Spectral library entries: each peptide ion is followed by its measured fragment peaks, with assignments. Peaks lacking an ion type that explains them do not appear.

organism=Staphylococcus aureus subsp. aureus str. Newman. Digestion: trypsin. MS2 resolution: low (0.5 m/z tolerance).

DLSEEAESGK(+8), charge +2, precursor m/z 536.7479
mz 201.08 intensity 53 a2
mz 281.11 intensity 41 y3-H2O
mz 527.98 intensity 999 precursor-H2O^2
mz 628.36 intensity 50 y6
mz 757.37 intensity 41 y7
mz 844.39 intensity 232 y8
mz 845.41 intensity 82 y8 13C
Confidence: 99%

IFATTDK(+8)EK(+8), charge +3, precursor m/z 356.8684
mz 120.15 intensity 23 imm F
mz 233.17 intensity 170 a2
mz 261.17 intensity 91 b2
mz 350.83 intensity 153 precursor-H2O^3
mz 395.75 intensity 87 y7-H2O^2
mz 404.71 intensity 900 y7^2
mz 457.88 intensity 35 b8^2
mz 469.35 intensity 69 y8-H2O^2
mz 478.30 intensity 999 y8^2
mz 636.44 intensity 21 y5
mz 737.55 intensity 15 y6
Confidence: 99%

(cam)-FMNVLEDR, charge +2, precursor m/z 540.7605
mz 177.14 intensity 91 a1
mz 290.19 intensity 46 y2
mz 308.11 intensity 172 a2
mz 336.13 intensity 70 b2
mz 419.20 intensity 157 y3
mz 450.19 intensity 153 b3
mz 532.07 intensity 586 precursor-H2O^2
mz 549.26 intensity 83 b4
mz 631.32 intensity 167 y5
mz 662.38 intensity 48 b5
mz 745.45 intensity 999 y6
mz 791.46 intensity 26 b6
mz 876.47 intensity 88 y7
Confidence: 85%

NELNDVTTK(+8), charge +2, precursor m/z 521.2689
mz 216.06 intensity 46 a2
mz 226.15 intensity 95 b2-H2O
mz 244.08 intensity 165 b2
mz 357.18 intensity 212 b3 or y3
mz 456.59 intensity 198 y4
mz 512.03 intensity 999 precursor-H2O^2
mz 571.40 intensity 78 y5
mz 586.35 intensity 34 b5
mz 685.45 intensity 387 y6
mz 798.54 intensity 688 y7
Confidence: 99%

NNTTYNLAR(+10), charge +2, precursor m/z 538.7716
mz 212.14 intensity 24 b2-NH3
mz 229.05 intensity 60 b2
mz 256.11 intensity 24 y2
mz 330.28 intensity 30 b3
mz 413.24 intensity 42 b4-H2O
mz 424.98 intensity 92 y7^2
mz 481.79 intensity 59 y8^2
mz 483.32 intensity 44 y4
mz 529.67 intensity 999 precursor-H2O^2
mz 576.31 intensity 42 b5-H2O
mz 646.45 intensity 100 y5
mz 747.49 intensity 175 y6
mz 830.49 intensity 49 y7-H2O
mz 848.52 intensity 165 y7
mz 849.45 intensity 105 y7 13C
Confidence: 99%